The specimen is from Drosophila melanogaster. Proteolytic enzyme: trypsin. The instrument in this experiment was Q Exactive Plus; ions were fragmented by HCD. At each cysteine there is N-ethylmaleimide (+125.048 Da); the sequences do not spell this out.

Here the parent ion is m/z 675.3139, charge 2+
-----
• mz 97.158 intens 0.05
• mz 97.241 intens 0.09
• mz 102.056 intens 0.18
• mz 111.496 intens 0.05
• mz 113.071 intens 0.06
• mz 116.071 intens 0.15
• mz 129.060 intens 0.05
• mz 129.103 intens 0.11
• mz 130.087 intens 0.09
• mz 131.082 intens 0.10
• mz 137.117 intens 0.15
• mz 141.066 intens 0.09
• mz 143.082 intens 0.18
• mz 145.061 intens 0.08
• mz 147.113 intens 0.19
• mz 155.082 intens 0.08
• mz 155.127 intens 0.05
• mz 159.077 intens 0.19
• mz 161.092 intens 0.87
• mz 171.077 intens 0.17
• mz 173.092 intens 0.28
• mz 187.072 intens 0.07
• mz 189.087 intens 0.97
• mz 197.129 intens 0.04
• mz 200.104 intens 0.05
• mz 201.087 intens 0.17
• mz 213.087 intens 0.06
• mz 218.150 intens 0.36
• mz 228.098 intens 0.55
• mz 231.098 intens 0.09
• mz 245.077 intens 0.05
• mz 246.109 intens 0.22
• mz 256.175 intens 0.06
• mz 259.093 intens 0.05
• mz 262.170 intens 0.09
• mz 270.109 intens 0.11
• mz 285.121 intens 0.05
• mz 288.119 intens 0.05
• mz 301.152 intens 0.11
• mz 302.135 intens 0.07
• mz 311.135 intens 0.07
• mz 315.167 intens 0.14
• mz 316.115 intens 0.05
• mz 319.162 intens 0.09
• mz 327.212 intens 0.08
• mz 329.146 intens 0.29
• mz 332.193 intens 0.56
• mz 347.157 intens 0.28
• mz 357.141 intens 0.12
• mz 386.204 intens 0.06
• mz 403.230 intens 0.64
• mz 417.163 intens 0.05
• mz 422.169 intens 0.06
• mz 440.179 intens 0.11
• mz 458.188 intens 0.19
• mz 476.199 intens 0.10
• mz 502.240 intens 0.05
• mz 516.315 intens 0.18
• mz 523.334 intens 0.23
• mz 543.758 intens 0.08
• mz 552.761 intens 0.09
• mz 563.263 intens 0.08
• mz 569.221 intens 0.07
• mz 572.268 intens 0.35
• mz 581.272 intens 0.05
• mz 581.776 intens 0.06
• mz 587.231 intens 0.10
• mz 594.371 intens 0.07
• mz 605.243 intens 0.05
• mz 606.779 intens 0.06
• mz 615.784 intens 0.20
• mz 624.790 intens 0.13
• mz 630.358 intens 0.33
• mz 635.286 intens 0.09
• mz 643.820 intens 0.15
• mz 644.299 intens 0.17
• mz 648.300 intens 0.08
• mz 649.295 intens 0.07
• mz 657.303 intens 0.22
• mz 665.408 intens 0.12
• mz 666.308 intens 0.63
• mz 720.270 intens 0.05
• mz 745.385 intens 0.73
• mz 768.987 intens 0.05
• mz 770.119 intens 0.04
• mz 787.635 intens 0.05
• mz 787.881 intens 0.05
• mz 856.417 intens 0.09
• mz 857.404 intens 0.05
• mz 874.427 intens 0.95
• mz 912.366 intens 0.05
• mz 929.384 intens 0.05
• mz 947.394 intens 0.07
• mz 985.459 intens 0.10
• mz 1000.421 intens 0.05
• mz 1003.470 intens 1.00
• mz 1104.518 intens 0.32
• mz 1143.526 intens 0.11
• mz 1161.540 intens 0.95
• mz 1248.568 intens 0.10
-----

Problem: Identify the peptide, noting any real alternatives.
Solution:
- TSGTQ[Deamidated]EDNLANAK, 99%

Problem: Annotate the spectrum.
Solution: imm(E) 102.056; y1-H2O 129.103; y1-NH3 130.087; int GT-CO 131.082; int GT-H2O 141.066; int SG 145.061; y1 147.113; int GT 159.077; a2 161.092; b2-H2O 171.077; b2 189.087; int TQ[Deamidated]-H2O 213.087; y2 218.150; b3-H2O 228.098; int TQ[Deamidated] 231.098; int ED 245.077; b3 246.109; int Q[Deamidated]E 259.093; int GTQ[Deamidated]-H2O 270.109; int GTQ[Deamidated] 288.119; y3-NH3 315.167; a4 319.162; b4-H2O 329.146; y3 332.193; b4 347.157; y4-NH3 386.204; y4 403.230; int GTQ[Deamidated]E 417.163; b5-H2O 458.188; b5 476.199; y9 2+ 502.240; y5 516.315; y10-H2O 2+ 543.758; y10 2+ 552.761; y11-H2O 2+ 572.268; y11 2+ 581.272; y11 2+ M+1 581.776; b6-H2O 587.231; b6 605.243; y12-H2O 2+ 615.784; y12 2+ 624.790; y6 630.358; p-H2O 2+ 666.308; b7 720.270; y7 745.385; y8-H2O 856.417; y8-NH3 857.404; y8 874.427; b9-H2O 929.384; b9 947.394; y9-H2O 985.459; b10-H2O 1000.421; y9 1003.470; y10 1104.518; y11-H2O 1143.526; y11 1161.540; y12 1248.568

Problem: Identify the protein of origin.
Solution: SD23213p (Fim-RD, D0IQI3), residues 569 to 581 (not unique: other genes encoding it, 1).

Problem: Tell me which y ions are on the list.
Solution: y1, y2, y3, y4, y5, y6, y7, y8, y9, y10, y11 and y12.

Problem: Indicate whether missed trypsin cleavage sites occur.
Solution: None were missed.

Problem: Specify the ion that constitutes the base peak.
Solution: Assignment for m/z 1003.470: y9, i.e. the last 9 residues (QEDNLANAK), charge 1+.